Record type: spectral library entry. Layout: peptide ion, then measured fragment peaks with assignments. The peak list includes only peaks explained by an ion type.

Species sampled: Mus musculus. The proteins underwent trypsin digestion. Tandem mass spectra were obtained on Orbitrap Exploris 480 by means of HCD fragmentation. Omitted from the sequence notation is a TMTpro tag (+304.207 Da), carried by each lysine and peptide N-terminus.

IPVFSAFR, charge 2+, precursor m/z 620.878
{120.082, 1000} "imm F",
{158.094, 124} "y1-NH3",
{175.121, 601} "y1",
{305.164, 122} "y2-NH3",
{305.217, 337} "intact tag",
{344.200, 79} "int(PVF)",
{390.307, 234} "a1",
{393.228, 65} "y3",
{418.302, 471} "b1",
{431.232, 78} "int(PVFS)",
{502.271, 97} "int(PVFSA)",
{610.304, 54} "y5-NH3",
{614.426, 177} "b3",
{627.329, 54} "y5",
{806.426, 131} "y7-NH3",
{823.453, 697} "y7"
Estimated probability: 0.98

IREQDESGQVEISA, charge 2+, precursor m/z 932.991
{173.130, 24} "int(IS-CO)",
{177.089, 157} "y2",
{201.125, 79} "int(IS)",
{215.141, 68} "int(EI-CO)",
{229.120, 65} "int(VE)",
{243.136, 26} "int(EI)",
{290.174, 24} "y3",
{418.301, 22} "b1",
{574.405, 19} "b2",
{581.811, 25} "b7(2+)",
{610.321, 70} "b8(2+)",
{665.346, 22} "b9-H2O(2+)",
{674.351, 1000} "b9(2+)",
{703.450, 23} "b3",
{714.881, 19} "b10-H2O(2+)",
{715.374, 23} "b10-NH3(2+)",
{723.886, 430} "b10(2+)",
{779.403, 27} "b11-H2O(2+)",
{779.896, 71} "b11-NH3(2+)",
{788.408, 839} "b11(2+)",
{814.482, 19} "b4-NH3",
{844.950, 70} "b12(2+)",
{888.468, 30} "b13(2+)",
{929.511, 28} "b5-NH3",
{946.537, 119} "b5",
{1058.552, 26} "b6-NH3",
{1075.581, 37} "b6",
{1134.622, 19} "a7",
{1162.617, 29} "b7",
{1202.610, 18} "b8-NH3",
{1219.635, 96} "b8",
{1319.700, 111} "a9",
{1330.668, 26} "b9-NH3",
{1347.696, 187} "b9",
{1418.773, 140} "a10",
{1446.767, 56} "b10",
{1547.814, 122} "a11",
{1575.809, 167} "b11"
Estimated probability: 0.99

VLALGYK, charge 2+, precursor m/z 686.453
{136.077, 672} "imm Y",
{305.217, 803} "intact tag",
{376.291, 235} "a1",
{404.286, 398} "b1",
{451.324, 1000} "y1",
{517.372, 387} "b2",
{588.410, 402} "b3",
{671.411, 352} "y3",
{701.494, 176} "b4",
{784.497, 188} "y4",
{855.530, 219} "y5",
{921.581, 191} "b6",
{968.617, 157} "y6"
Estimated probability: 0.99